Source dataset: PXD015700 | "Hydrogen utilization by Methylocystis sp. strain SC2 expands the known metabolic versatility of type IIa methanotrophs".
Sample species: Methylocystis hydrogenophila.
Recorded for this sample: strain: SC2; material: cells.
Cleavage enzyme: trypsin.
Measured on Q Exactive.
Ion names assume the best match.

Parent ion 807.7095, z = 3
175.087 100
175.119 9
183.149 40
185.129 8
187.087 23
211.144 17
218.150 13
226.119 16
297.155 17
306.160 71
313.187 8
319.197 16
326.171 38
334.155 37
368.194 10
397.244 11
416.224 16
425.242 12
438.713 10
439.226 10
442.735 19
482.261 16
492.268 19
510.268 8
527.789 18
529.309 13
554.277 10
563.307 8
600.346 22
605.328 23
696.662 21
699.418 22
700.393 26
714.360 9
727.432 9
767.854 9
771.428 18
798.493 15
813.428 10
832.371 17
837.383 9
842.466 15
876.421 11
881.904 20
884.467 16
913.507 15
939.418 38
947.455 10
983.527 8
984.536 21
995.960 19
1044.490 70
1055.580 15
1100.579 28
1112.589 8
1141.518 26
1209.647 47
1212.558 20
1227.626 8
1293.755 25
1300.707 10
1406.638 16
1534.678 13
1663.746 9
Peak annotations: 218.150 y2 +AK, 319.197 y3 +T, 482.261 y4 +Y, 1141.518 y9, 1212.558 y10 +A, 1406.638 y12 +GH, 767.854 y14++ +GA, 1663.746 y15 +E, 832.371 y15++, 881.904 y16++ +V, 939.418 y17++ +D, 995.960 y18++ +L, 1044.490 y19++ +P, 696.662 y19+++, 334.155 b2 +FW, 306.160 a2, 326.171 internal PLD, 425.242 internal PLDV
Possible identities:
- FWPLDVEGAGHAGYEFYYTAK (prob. 0.99)
Modified residues: none; Elemental formula: C117H153N25O32; Calculated monoisotopic mass: 2420.1113 Da; Precursor error: -1.9 ppm; Share of listed intensity explained: 37%; Cleavages seen: 12 of 20; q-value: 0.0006